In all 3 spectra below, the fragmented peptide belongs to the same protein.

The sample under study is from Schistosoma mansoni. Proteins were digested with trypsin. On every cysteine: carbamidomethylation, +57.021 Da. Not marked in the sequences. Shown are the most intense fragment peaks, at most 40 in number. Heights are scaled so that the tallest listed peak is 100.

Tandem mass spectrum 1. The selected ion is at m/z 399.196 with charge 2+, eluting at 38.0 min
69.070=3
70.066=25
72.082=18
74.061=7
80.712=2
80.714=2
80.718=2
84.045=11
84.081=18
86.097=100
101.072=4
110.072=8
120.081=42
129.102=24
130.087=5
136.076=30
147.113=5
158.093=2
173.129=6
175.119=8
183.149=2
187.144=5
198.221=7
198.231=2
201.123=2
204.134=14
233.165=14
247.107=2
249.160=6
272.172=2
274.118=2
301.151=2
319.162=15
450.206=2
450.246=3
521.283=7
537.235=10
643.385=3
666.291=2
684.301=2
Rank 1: FLM[Oxidation]ADGK
Probability correct: 0.95
Also possible: none close
Fragment assignments: 84.081 -> immonium K-NH3 | 86.097 -> immonium L/I | 120.081 -> immonium F | 129.102 -> y1-H2O | 130.087 -> y1-NH3 | 147.113 -> y1 | 204.134 -> y2 | 233.165 -> a2 | 301.151 -> y3-H2O | 319.162 -> y3 | 537.235 -> y5

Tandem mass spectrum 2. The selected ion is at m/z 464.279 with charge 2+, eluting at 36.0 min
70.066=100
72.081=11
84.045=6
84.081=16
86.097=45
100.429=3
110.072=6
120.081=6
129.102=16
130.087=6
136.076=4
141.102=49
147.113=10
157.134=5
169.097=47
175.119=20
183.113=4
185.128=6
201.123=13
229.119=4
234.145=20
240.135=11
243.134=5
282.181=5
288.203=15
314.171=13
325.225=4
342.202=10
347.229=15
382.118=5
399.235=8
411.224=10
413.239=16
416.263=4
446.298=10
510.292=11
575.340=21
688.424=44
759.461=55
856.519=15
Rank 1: APAIEVISK
Probability correct: 0.99
Also possible: none close
Fragment assignments: 70.066 -> immonium P | 72.081 -> immonium V | 84.045 -> immonium E-H2O | 84.081 -> immonium K-NH3 | 86.097 -> immonium L/I | 129.102 -> y1-H2O | 130.087 -> y1-NH3 | 141.102 -> a2 | 147.113 -> y1 | 157.134 -> internal-AI-CO | 169.097 -> b2 | 183.113 -> internal-IS-H2O | 185.128 -> internal-AI | 201.123 -> internal-IS | 229.119 -> internal-EV | 234.145 -> y2 | 240.135 -> b3 | 243.134 -> internal-IE | 282.181 -> internal-PAI | 314.171 -> internal-AIE | 342.202 -> internal-IEV | 347.229 -> y3 | 411.224 -> internal-PAIE | 413.239 -> internal-AIEV | 446.298 -> y4 | 510.292 -> internal-PAIEV | 575.340 -> y5 | 688.424 -> y6 | 759.461 -> y7 | 856.519 -> y8

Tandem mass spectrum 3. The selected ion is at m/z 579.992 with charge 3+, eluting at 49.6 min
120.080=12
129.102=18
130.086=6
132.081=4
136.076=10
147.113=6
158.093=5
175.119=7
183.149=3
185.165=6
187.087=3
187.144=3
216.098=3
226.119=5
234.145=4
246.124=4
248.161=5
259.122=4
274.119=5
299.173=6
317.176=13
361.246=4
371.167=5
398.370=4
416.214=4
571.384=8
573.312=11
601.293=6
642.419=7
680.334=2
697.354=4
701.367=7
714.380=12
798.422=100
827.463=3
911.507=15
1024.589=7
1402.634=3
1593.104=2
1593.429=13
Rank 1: NALSSQIIIPQNQVGR
Probability correct: 0.99
Also possible: none close
Fragment assignments: 158.093 -> a2 | 175.119 -> y1 | 216.098 -> internal-SQ | 226.119 -> internal-PQ | 299.173 -> b3 | 371.167 -> internal-QNQ | 416.214 -> internal-LSSQ | 573.312 -> y5 | 601.293 -> b6 | 697.354 -> b7-NH3 | 701.367 -> y6 | 714.380 -> b7 | 798.422 -> y7 | 827.463 -> b8 | 911.507 -> y8 | 1024.589 -> y9

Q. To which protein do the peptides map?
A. Rab GDP dissociation inhibitor (G4VC25).

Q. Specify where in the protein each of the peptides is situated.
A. FLMADGK (79-85), APAIEVISK (205-213), NALSSQIIIPQNQVGR (318-333).

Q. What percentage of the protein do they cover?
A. Sequence coverage is 7% (32 of 447 residues).